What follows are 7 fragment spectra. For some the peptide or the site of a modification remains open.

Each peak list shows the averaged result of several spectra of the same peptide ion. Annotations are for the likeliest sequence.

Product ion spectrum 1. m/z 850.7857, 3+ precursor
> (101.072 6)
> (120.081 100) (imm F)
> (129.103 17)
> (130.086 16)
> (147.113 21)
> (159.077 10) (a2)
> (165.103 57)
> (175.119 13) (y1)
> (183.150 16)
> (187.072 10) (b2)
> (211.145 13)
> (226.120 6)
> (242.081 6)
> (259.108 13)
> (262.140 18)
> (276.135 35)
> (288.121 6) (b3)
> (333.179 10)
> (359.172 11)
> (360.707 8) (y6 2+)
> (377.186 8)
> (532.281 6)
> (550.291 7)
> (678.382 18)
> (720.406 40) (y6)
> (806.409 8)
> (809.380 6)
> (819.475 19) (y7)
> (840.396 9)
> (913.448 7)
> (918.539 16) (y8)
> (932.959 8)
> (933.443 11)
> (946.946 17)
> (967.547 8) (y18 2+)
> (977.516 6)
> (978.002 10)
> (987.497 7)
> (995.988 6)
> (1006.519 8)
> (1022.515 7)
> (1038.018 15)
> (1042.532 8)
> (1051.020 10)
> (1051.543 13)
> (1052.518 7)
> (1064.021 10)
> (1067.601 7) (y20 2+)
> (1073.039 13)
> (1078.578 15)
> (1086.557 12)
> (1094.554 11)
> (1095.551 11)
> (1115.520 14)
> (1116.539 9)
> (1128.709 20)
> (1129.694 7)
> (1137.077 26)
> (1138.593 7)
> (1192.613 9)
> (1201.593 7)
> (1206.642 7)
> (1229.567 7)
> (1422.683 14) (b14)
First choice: DATESIINALAVSDPLVVPLSFTR + a sodium ion in place of a proton (+21.982 Da) (site open)
Probability correct: 90%

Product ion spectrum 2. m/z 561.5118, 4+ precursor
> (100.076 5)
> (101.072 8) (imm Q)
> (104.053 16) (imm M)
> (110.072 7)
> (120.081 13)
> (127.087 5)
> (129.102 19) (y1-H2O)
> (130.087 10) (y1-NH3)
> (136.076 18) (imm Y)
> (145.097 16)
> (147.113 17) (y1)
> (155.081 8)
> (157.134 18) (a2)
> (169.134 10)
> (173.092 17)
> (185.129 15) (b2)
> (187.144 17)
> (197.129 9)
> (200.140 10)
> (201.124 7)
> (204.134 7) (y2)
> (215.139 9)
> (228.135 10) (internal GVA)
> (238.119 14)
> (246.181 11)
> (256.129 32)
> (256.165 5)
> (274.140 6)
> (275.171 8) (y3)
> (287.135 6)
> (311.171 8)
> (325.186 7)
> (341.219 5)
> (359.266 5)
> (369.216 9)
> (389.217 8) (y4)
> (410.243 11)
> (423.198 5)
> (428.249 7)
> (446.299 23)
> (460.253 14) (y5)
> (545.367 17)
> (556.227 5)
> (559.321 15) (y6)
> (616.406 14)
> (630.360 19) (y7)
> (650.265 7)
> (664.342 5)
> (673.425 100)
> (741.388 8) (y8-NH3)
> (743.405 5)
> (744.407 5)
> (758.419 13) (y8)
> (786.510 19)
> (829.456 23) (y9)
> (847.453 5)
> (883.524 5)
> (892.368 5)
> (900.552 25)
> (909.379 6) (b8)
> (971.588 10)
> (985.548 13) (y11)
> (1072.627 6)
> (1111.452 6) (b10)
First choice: AIYC(cam)ANDTMAM(ox)GVAQAVANAGK
Probability correct: 80%
Close rivals: AIYC(cam)ANDTM(ox)AMGVAQAVANAGK 20%
Too few site-determining ions to place the modification firmly.

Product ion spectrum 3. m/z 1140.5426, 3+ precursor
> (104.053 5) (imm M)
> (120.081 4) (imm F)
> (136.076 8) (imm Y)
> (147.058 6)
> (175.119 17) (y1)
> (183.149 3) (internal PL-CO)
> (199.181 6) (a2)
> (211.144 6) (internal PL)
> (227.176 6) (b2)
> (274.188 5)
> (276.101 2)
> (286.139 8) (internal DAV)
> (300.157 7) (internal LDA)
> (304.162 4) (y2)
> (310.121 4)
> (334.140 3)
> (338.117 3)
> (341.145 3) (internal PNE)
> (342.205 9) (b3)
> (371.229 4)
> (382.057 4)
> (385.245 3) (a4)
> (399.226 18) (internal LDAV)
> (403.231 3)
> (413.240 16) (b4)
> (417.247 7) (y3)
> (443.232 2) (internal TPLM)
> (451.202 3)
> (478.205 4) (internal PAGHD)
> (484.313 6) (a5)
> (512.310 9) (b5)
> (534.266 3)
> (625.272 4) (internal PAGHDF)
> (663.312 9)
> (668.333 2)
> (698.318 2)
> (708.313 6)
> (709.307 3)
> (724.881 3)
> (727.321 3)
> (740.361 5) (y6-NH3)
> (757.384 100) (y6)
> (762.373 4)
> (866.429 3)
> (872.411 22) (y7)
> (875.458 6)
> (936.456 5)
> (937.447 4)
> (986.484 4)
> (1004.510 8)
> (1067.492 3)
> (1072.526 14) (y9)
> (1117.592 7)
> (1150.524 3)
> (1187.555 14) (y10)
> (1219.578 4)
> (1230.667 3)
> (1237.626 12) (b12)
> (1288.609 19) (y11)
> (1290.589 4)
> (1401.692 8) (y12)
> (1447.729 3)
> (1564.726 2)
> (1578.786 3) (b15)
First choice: ILDAVPAGHDFTPLMT(ox)C(cam)YLTDSLDPNELER
Probability correct: 99%
Cleavages seen: 15 of 29

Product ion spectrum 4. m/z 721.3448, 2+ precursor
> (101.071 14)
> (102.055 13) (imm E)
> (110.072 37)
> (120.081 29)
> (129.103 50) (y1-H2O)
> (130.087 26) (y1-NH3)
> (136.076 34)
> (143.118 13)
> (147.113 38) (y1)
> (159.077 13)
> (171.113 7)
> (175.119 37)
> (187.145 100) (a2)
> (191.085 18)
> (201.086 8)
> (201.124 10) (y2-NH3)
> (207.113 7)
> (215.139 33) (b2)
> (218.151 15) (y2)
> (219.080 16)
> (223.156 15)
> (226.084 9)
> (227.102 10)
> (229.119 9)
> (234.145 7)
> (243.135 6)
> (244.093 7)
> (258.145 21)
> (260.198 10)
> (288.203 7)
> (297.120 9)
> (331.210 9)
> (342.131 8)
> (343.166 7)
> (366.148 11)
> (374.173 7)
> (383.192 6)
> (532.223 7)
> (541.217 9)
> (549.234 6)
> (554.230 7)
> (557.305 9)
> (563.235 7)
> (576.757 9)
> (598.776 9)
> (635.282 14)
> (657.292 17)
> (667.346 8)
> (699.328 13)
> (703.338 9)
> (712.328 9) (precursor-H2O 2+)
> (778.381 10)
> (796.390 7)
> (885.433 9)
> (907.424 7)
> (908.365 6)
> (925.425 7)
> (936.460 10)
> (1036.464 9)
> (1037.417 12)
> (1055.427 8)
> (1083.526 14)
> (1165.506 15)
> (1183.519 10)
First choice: TLEEEEIAATVAK with a potassium ion in place of a proton (+37.956 Da) (unlocalised)
Probability correct: 90%

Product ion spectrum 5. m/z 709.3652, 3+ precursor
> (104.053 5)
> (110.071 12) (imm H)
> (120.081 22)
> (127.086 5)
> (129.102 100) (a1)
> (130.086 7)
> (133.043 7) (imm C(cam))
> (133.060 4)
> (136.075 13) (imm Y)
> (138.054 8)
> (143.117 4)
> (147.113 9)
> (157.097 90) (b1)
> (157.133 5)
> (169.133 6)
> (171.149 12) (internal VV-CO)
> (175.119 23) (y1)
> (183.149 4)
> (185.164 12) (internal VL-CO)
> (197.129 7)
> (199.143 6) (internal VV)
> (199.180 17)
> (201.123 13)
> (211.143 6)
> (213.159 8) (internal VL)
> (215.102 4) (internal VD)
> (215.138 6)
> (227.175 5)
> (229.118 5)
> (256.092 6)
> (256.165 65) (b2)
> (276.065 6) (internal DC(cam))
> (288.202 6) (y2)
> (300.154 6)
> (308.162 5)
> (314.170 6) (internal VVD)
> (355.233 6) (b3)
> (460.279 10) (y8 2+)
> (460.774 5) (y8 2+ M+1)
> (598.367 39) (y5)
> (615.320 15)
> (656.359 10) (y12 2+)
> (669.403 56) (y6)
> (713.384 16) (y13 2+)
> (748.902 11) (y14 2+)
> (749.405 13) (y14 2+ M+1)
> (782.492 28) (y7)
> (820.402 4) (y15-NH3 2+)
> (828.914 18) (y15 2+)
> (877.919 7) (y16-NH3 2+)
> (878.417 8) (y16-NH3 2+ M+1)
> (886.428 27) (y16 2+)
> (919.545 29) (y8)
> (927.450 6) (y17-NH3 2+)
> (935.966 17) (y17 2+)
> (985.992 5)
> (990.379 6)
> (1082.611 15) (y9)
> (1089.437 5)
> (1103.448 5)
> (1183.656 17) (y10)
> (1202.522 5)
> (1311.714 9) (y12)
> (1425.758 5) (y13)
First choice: (carb)-IVVDC(cam)ANGATYHIAPNVLR
Probability correct: 99%
Cleavages seen: 15 of 18

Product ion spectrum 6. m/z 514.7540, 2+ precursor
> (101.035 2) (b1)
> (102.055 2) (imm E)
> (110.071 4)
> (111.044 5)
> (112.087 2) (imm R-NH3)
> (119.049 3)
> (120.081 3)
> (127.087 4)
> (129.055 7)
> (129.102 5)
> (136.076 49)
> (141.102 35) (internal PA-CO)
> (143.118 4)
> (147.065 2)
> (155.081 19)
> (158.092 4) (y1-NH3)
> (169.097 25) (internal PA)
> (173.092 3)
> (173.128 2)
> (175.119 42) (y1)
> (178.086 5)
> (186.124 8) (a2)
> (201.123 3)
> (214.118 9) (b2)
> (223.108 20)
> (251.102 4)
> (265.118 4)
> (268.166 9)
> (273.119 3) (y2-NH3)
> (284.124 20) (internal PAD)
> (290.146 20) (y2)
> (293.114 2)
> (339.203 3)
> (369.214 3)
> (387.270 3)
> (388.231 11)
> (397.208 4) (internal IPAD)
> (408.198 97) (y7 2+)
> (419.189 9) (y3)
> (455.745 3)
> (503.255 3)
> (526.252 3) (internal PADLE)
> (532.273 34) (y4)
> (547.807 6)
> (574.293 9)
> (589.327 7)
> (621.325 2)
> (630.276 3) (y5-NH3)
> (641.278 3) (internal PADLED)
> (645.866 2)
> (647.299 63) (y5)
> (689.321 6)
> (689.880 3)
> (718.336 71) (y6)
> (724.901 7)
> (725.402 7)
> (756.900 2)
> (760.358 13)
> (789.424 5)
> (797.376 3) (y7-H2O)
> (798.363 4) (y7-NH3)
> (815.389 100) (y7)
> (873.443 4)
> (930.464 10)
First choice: (carb)-GIPADLEDR
Probability correct: 99%
Cleavages seen: 8 of 8

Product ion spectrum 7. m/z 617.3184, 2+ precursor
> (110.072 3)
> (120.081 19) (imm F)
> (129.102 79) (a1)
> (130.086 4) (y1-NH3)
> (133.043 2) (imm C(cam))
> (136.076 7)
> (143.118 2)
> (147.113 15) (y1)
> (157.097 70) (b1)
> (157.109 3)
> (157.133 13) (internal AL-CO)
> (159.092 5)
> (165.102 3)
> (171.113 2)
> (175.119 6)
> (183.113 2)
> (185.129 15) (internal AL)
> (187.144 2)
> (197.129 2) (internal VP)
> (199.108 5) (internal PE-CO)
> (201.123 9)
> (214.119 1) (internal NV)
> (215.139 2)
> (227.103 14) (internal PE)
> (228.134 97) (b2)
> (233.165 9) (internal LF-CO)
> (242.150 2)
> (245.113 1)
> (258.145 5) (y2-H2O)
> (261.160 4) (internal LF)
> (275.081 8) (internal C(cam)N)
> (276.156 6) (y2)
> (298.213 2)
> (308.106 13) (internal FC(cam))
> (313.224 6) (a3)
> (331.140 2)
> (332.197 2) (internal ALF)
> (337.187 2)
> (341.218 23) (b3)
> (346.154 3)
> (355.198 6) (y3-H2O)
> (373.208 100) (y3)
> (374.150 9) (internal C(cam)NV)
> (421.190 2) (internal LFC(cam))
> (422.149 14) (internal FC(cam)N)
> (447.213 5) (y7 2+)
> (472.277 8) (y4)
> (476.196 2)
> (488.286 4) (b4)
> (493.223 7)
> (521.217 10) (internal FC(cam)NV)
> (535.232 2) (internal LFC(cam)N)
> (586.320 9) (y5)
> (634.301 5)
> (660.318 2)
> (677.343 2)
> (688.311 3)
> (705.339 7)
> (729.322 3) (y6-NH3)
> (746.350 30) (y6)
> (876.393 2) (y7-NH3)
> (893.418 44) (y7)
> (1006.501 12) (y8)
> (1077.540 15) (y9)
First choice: (carb)-IALFC(cam)NVPEK
Probability correct: 99%
Cleavages seen: 9 of 9

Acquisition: Sample from Escherichia coli. These are HCD spectra.